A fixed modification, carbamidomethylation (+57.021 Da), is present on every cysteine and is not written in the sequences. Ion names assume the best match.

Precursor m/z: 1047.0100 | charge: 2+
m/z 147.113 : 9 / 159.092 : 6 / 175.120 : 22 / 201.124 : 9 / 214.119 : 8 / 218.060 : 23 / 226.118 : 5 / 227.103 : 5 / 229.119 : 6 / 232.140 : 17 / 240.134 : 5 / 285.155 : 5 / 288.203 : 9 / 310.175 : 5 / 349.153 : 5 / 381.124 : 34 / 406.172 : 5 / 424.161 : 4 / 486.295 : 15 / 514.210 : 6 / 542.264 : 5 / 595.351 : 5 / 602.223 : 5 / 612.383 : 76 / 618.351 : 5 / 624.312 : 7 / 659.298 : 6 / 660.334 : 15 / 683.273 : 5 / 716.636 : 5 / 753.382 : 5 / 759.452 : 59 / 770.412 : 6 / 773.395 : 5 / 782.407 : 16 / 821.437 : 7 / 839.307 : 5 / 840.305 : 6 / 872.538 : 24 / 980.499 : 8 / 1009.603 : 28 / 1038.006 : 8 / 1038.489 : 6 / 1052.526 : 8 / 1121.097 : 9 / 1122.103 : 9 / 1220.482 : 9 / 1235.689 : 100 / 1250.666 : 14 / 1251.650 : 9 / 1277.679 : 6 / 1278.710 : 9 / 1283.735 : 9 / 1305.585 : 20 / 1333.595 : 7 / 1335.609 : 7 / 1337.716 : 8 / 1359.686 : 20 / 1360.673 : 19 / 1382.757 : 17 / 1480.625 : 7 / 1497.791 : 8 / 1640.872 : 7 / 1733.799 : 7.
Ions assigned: 175.12 [y1], 232.14 [y2], 612.38 [y6], 759.45 [y7], 872.54 [y8], 1009.60 [y9], 1235.69 [y11], 618.35 [y11 2+], 1382.76 [y12], 1640.87 [y15], 218.06 [b2], 381.12 [b3], 1220.48 [b11], 1480.63 [b13], 595.35 [y6-NH3], 839.31 [b8-H2O], 840.31 [b8-NH3], 602.22 [b11-NH3 2+], 1038.01 [prec-NH3 2+], 227.10 [internal PE], 349.15 [internal SNF], 406.17 [internal GSNF], 624.31 [internal PEHIF]
Possible sequences: {"CGYAGSNFPEHIFPALVGR at M+1": 0.90}
PTMs: only the fixed ones; Chemical formula: C95H138N26O26S; Calculated monoisotopic mass: 2090.9996 Da; From protein: Actin-related protein 2 (ACTR2, P61160); Location: 20-38

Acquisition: Organism: Homo sapiens. Conditions of this sample: material: colon mucosa biopsy (sigmoid); clinical group: ulcerative colitis (non-inflamed tissue); method: nanoLC C18, Q Exactive Plus, positive DDA, label-free. Digest: trypsin. Fragmentation mode: HCD.